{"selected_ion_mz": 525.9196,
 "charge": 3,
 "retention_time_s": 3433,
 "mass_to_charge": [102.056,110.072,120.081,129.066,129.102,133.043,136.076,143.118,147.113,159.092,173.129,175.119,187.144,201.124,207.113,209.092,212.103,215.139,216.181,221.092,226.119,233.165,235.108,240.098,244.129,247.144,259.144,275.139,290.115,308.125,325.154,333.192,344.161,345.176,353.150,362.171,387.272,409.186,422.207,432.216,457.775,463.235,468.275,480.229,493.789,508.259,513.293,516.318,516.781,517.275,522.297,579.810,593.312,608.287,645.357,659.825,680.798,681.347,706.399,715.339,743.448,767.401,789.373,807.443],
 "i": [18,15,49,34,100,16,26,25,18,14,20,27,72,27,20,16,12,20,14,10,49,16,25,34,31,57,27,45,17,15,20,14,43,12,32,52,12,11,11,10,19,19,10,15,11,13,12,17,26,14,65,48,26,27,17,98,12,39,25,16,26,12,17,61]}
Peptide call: EQC[+57.0215]DERIEEVIR
Confidence in the match: 0.99
Error: +0.7 ppm
Explained intensity: 23%
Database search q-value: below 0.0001
What each peak is: a_1 = 102.06; imm C(cam) = 133.04; y_1 = 175.12; b_2-H2O = 240.10; y_3 = 387.27; y_7²⁺ = 457.78; y_8-H2O²⁺ = 513.29; y_4 = 516.32; y_8²⁺ = 522.30; y_9²⁺ = 579.81; y_5 = 645.36; y_10²⁺ = 659.83; y_11-NH3²⁺ = 715.34
Probable co-eluting peptide: DKTIIM[+15.9949]WK, 2+, precursor 525.79. Ions: y_1 = 147.11; b_2 = 244.13; y_2 = 333.19; b_3 = 345.18; y_3 = 480.23; y_4 = 593.31; y_5 = 706.40; y_6 = 807.44

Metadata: Sample origin: Mus musculus. Conditions of this sample: genotype: wild type; health: healthy. Peptides were generated by digestion with trypsin. Fragmentation by HCD; spectra measured on Q Exactive HF-X.